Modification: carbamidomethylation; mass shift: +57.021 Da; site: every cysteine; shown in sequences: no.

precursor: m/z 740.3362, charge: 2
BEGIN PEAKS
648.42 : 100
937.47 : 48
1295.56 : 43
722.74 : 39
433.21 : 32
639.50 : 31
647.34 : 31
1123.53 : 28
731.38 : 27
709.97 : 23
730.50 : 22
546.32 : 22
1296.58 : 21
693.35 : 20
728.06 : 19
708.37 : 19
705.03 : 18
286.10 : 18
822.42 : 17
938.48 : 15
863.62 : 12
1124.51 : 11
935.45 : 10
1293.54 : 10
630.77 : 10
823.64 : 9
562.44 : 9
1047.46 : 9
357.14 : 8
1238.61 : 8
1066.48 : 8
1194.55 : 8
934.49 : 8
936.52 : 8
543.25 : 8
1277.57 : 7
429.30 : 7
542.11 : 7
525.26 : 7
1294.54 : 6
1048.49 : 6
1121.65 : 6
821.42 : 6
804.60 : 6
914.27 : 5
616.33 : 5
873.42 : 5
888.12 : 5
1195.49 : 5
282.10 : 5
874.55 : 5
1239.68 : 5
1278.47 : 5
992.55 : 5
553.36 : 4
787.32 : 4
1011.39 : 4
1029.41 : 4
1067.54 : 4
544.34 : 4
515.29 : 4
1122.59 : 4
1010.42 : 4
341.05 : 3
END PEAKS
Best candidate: AIGDGEDEM[+15.9949]LFTR[+10.0083] - very high, 99%
PTMs: oxidation on M9 and a heavy SILAC label on R13; Chemical formula: C55[13C]6H96N12[15N]4O24S; Bond coverage: 11 of 12; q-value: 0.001; From protein: Insulin receptor substrate 4 (IRS4, O14654); Organism: Homo sapiens; Residues the ladder does not order: T12-R13
Identified fragments: y2 at 286.10; b4 at 357.14; y3 at 433.21; a6 at 515.29; b6-H2O at 525.26; b6 at 543.25; y4 at 546.32; y9++ at 562.44; y11-H2O++ at 639.50; y11++ at 648.42; y5 at 693.35; y12++ at 705.03; prec-H2O++ at 731.38; b8 at 787.32; y6 at 822.42; b9 at 934.49; y7 at 937.47; y7 isotope at 938.48; b10-H2O at 1029.41; b10 at 1047.46; y8 at 1066.48; y8 isotope at 1067.54; y9 at 1123.53; y9 isotope at 1124.51; b11 at 1194.55; b11 isotope at 1195.49; y10 at 1238.61; y10 isotope at 1239.68; y11 at 1295.56; y11 isotope at 1296.58

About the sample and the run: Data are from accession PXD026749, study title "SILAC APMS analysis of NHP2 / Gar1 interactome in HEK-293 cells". Organism(s): Homo sapiens. Affinity purification coupled to triple SILAC quantification was used to map the interactomes of the box H/ACA RNP core proteins NHP2 and GAR1 in human cells, to identify assembly intermediates and associated factors. GFP-tagged baits were induced for 3 h in stable cell lines, and GFP-Trap immunoprecipitates from differently labelled control and bait cells were pooled and analysed together. The sample: strain: HEK293 Flp-In T-REx; material: GFP-Trap immunoprecipitate from whole-cell extract; treatment: doxycycline induction of GFP-tagged bait; time: 3 h induction; extract: SDS-PAGE gel slices, in-gel trypsin digest; mixed silac conditions: parental control cells (light), GFP-NHP2 (medium), GFP-GAR1 (heavy). Digestion was done with trypsin. The peptides were measured on LTQ Orbitrap Elite. Fragments were measured at unit resolution, so match them within 0.5 m/z.